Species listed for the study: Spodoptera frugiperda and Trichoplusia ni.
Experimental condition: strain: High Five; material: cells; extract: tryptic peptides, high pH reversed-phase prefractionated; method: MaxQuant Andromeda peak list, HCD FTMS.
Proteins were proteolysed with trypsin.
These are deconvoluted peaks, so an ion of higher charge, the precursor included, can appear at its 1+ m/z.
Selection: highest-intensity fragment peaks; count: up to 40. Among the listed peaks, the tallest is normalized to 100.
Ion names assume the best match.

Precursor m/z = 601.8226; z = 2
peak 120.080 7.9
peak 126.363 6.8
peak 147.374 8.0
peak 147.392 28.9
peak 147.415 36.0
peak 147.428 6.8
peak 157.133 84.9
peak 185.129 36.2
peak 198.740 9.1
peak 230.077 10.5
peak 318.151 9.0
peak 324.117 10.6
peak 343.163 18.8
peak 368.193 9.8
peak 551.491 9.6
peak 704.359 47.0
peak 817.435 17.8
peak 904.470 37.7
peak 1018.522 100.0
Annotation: 704.359 -> y6, 817.435 -> y7 +L, 904.470 -> y8 +S, 1018.522 -> y9 +N, 185.129 -> b2 +AI, 368.193 -> b4-H2O, 157.133 -> a2
Leading candidate: AINSLQNTVDK
P(correct): 90%
Mods: none
Molecular formula: C50H87N15O19
Calculated mass: 1201.6303 Da
Precursor mass error: +0.3 ppm
Share of listed intensity explained: 67%
Backbone bonds with an ion: 4 of 10
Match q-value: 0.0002
Residues the ladder does not order: A1-I2, Q6-K11